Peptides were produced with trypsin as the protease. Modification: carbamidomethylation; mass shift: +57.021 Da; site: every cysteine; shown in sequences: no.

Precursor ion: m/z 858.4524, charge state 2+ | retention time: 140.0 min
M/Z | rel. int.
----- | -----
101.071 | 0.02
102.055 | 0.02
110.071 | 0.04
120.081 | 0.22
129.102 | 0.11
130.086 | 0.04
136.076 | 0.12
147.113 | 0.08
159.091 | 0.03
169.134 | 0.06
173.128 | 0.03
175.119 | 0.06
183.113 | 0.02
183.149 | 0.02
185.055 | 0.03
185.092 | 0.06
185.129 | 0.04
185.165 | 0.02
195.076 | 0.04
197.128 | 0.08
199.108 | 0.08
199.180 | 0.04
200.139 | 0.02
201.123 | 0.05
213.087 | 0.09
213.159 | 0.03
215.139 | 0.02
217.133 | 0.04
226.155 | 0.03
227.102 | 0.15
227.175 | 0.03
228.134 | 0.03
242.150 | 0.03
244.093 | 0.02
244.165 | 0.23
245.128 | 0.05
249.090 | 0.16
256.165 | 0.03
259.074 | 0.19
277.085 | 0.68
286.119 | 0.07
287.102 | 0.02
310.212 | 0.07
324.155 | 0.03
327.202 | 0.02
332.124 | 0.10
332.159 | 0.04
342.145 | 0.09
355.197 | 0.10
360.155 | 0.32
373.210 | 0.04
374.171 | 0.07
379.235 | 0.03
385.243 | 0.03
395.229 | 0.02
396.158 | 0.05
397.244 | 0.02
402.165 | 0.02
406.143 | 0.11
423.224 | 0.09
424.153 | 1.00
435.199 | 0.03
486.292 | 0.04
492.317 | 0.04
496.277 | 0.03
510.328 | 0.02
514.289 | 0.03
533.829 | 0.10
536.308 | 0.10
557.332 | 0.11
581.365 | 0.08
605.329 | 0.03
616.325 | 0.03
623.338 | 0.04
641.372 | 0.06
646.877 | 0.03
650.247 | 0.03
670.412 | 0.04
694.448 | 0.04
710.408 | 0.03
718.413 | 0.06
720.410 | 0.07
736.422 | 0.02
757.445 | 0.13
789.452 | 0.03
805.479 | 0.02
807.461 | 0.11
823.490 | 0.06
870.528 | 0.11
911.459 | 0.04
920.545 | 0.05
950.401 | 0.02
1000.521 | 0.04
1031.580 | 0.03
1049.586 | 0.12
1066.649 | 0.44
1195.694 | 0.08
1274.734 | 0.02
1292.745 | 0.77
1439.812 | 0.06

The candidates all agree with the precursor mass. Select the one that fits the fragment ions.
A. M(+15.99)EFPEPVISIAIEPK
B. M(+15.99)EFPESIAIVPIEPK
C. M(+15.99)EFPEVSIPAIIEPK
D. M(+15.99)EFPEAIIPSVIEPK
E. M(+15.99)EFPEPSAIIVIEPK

A (M(+15.99)EFPEPVISIAIEPK). Count the b and y ions that match: 18 for A, 14 for B, 15 for C, 14 for D and 14 for E.

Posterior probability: 0.99
Labelled peaks: 102.055 is immonium E, 120.081 is immonium F, 129.102 is y1-H2O, 130.086 is y1-NH3, 147.113 is y1, 169.134 is int. PV-CO, 173.128 is int. IS-CO, 183.113 is int. IS-H2O, 185.129 is int. IA, 185.165 is int. VI-CO, 197.128 is int. PV, 199.108 is int. PE-CO, 201.123 is int. IS, 213.087 is b2-CH4SO, 213.159 is int. VI, 217.133 is int. FP-CO, 226.155 is y2-H2O, 227.102 is int. PE, 244.165 is y2, 245.128 is int. FP, 249.090 is a2, 259.074 is b2-H2O, 277.085 is b2, 310.212 is int. PVI, 324.155 is int. PEP, 355.197 is y3-H2O, 360.155 is b3-CH4SO, 373.210 is y3, 374.171 is int. EFP, 385.243 is int. ISIA, 396.158 is a3, 397.244 is int. PVIS, 406.143 is b3-H2O, 423.224 is int. PEPV, 424.153 is b3, 486.292 is y4, 510.328 is int. PVISI, 533.829 is y10²⁺, 536.308 is int. PEPVI, 557.332 is y5, 581.365 is int. PVISIA, 623.338 is int. PEPVIS, 646.877 is y12²⁺, 650.247 is b5, 670.412 is y6, 720.410 is y13²⁺, 757.445 is y7, 870.528 is y8, 1066.649 is y10, 1195.694 is y11, 1274.734 is y12-H2O, 1292.745 is y12, 1439.812 is y13